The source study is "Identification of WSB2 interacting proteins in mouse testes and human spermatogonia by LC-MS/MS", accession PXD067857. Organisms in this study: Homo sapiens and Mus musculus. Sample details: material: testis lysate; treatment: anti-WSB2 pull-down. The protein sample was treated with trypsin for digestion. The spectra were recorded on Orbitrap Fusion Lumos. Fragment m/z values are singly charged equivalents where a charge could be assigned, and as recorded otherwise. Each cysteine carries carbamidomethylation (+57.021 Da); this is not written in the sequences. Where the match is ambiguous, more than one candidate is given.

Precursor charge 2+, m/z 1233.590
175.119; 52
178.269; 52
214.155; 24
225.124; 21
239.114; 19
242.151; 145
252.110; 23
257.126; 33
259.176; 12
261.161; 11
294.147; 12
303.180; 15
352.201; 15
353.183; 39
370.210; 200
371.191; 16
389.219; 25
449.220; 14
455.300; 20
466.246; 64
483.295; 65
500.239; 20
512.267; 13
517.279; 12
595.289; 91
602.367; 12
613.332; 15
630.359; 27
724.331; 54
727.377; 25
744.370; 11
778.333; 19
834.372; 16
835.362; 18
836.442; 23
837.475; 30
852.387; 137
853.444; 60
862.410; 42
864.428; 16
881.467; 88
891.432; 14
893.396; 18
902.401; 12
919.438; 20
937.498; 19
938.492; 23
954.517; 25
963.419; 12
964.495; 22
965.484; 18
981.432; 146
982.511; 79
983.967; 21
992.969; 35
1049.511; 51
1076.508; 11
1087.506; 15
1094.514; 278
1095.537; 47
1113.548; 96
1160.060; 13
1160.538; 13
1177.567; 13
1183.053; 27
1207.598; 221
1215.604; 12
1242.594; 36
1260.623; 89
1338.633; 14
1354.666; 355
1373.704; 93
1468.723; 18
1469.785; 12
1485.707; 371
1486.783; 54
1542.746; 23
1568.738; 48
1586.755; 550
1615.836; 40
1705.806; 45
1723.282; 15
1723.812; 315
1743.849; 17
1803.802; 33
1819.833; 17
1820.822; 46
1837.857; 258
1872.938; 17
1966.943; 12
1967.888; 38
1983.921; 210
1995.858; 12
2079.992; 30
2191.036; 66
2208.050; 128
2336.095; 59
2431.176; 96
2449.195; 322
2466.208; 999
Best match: not identified
Measured neutral mass: 2465.165 Da